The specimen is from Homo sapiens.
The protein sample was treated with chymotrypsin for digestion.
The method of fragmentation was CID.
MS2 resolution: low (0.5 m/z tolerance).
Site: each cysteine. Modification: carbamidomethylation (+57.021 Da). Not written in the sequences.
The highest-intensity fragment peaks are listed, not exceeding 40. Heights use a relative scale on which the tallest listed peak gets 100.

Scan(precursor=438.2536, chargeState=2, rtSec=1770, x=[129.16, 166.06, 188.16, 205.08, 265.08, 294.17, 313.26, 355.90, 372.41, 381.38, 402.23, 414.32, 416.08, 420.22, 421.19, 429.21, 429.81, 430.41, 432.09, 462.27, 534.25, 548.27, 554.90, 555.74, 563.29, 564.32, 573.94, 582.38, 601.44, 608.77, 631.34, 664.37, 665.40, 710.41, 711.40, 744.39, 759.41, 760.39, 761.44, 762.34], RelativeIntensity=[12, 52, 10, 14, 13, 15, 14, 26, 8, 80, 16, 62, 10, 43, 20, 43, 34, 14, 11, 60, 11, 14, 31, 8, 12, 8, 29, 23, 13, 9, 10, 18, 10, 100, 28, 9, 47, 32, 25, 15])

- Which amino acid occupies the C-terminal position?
  F = phenylalanine.

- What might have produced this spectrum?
  1. KLATPAQF | 0.99

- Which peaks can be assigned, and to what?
  166.06 y1 | 294.17 y2 | 313.26 b3 | 355.90 b7 2+ | 414.32 b4 | 429.21 precursor-H2O 2+ | 462.27 y4 | 563.29 y5 | 582.38 b6 | 710.41 b7 | 711.40 b7 iso1

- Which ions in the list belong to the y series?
  y1, y2, y4 and y5.

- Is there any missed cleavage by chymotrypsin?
  1 missed: after L2.

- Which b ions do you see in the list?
  b3, b4, b6 and b7.